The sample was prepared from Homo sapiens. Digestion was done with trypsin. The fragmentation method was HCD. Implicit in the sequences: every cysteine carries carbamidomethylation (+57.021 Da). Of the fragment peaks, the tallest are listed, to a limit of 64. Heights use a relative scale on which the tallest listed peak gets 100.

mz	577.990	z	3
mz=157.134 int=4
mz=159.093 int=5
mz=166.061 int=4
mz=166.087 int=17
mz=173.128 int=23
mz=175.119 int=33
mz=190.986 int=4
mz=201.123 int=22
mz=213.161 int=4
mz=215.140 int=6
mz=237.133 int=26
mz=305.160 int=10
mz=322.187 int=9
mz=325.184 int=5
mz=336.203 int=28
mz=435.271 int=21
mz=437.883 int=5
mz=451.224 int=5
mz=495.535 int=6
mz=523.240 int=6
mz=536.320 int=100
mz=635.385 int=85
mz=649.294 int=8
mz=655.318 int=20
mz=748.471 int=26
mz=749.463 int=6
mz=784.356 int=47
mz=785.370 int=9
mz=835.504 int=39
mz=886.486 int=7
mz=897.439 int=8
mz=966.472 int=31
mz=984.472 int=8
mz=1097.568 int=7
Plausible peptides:
* VHVFGDELSLVTLFR (prob. 0.90)
Modified residues: none
Elemental formula: C81H126N20O22
Monoisotopic mass: 1730.9356 Da
Cleavages seen: 11 of 14
Source protein: Tumor necrosis factor ligand superfamily member 13B (TNFSF13B, Q9Y275)
Taxon: Homo sapiens
What each peak is: 175.12 -> y1 | 322.19 -> y2 | 435.27 -> y3 | 536.32 -> y4 | 635.39 -> y5 | 748.47 -> y6 | 835.50 -> y7 | 237.13 -> b2 | 336.20 -> b3 | 655.32 -> b6 | 784.36 -> b7 | 897.44 -> b8 | 984.47 -> b9 | 1097.57 -> b10 | 305.16 -> y2-17 | 966.47 -> b9-18 | 173.13 -> int. LS-28 | 201.12 -> int. LS | 213.16 -> int. LV | 215.14 -> int. TL